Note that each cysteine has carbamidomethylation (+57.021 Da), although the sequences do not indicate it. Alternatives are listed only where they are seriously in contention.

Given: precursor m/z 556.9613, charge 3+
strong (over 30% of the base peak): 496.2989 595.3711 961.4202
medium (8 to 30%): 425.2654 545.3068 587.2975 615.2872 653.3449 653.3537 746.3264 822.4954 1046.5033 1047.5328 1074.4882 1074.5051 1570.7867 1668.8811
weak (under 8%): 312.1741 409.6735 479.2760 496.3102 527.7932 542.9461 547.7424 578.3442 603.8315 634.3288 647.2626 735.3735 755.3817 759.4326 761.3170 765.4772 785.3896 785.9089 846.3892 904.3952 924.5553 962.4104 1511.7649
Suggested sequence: VTYHNMTGGIVALHR (near certain)
Theoretical neutral mass: 1667.8566 Da; Mass error: +3.3 ppm; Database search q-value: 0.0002
Fragment annotation: y(2) +HR at 312.1741, y(3) +L at 425.2654, y(4) +A at 496.2989, y(5) +V at 595.3711, y(7) +GI at 765.4772, y(8) +G at 822.4954, y(10)++ +MT at 527.7932, y(12)++ +HN at 653.3449, y(14)++ +TY at 785.3896, b(5) at 615.2872, b(6) +M at 746.3264, b(8) +TG at 904.3952, b(9) +G at 961.4202, b(10) +I at 1074.5051, b(11)++ +V at 587.2975, y(4)-NH3 at 479.2760, y(5)-NH3 at 578.3442, a(10) at 1046.5033

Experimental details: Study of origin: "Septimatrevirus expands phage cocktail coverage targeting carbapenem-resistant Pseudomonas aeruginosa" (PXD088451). The proteins underwent trypsin digestion. The data come from timsTOF HT.